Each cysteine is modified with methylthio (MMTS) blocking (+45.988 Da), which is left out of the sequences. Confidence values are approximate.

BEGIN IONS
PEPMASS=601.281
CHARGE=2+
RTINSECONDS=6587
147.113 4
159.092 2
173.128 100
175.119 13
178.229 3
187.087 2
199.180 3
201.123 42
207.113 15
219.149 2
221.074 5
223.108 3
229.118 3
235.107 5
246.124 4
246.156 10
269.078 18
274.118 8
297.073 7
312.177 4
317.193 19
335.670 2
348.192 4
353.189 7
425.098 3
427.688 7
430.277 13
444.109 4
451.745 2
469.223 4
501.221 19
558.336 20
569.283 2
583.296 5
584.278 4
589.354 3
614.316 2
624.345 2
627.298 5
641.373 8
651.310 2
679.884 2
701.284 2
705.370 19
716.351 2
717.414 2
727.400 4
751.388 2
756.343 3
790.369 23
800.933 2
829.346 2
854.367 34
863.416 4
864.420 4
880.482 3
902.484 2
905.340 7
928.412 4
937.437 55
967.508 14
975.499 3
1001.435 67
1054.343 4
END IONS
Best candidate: TVFCM[Oxidation]QLAAR (confident, 99%)
Monoisotopic mass: 1200.5454 Da
Matched intensity: 76%
Cleavages seen: 8 of 9
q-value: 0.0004
Protein: RNA-binding protein 39 (Rbm39, Q8VH51)
Protein positions: 154-163
Protein's organism: Mus musculus
Residues the ladder does not order: T1-V2
Identified fragments:
- a2, 173.13
- y1, 175.12
- b2, 201.12
- y2, 246.16
- int FC-28, 269.08
- int FC, 297.07
- y3, 317.19
- b3, 348.19
- y6(2+), 353.19
- int CM[Oxidation]Q, 425.10
- y7(2+), 427.69
- y4, 430.28
- int FCM[Oxidation], 444.11
- y8-64(2+), 469.22
- y8(2+), 501.22
- y5, 558.34
- precursor-64(2+), 569.28
- y6-64, 641.37
- y6, 705.37
- y7-64, 790.37
- y7, 854.37
- y8-64, 937.44
- y8, 1001.44
Apparently also in the isolation window: SFSYQLESLK [z=2] - y1 147.11, b2 235.11, y5 589.35, y6 717.41, y7 880.48, y8 967.51

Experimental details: The sample material stems from Mus musculus. Recorded for this sample: strain: TSGFP trophoblast stem cell line; material: trophoblast stem cells; genotype: Tbl1x-3xFlag overexpression; treatment: PD0325901; dose: 3 µM; extract: anti-FLAG co-immunoprecipitation of nuclear extract, on-bead digest; method: Orbitrap Fusion Lumos. Enzymatic digestion was performed using trypsin. Note that fragmentation was by HCD.